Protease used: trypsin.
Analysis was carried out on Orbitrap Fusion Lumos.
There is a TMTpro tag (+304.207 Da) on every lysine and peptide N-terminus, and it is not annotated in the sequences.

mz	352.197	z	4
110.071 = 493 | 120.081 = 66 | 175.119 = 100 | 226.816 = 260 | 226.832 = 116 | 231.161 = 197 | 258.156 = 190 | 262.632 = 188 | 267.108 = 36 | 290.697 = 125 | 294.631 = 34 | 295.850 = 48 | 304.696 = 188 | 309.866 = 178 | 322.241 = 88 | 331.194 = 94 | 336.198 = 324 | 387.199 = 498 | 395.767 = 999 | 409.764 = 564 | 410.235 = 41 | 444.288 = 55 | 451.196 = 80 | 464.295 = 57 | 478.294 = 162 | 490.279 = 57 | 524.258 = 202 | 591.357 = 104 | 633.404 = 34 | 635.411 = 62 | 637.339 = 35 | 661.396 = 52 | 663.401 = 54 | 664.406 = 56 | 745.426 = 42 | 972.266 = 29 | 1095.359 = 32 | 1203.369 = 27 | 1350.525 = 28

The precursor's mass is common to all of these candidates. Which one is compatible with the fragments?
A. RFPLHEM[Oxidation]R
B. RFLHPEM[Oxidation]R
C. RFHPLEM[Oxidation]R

Option A.

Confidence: very high, 99%
Assignments: b(4)²⁺ at 409.764; y(3)-CH4SO at 387.199; Imm-H at 110.071; precursor-CH4SO⁴⁺ at 336.198; y(4)-CH4SO at 524.258; b(1)²⁺ at 231.161; y(2)-CH4SO at 258.156; y(4)-CH4SO²⁺ at 262.632; b(2)²⁺ at 304.696; b(5)²⁺ at 478.294; b(2)-NH3 at 591.357; y(1) at 175.119; y(3) at 451.196; Imm-F at 120.081; y(5)-CH4SO at 637.339; y(4)²⁺ at 294.631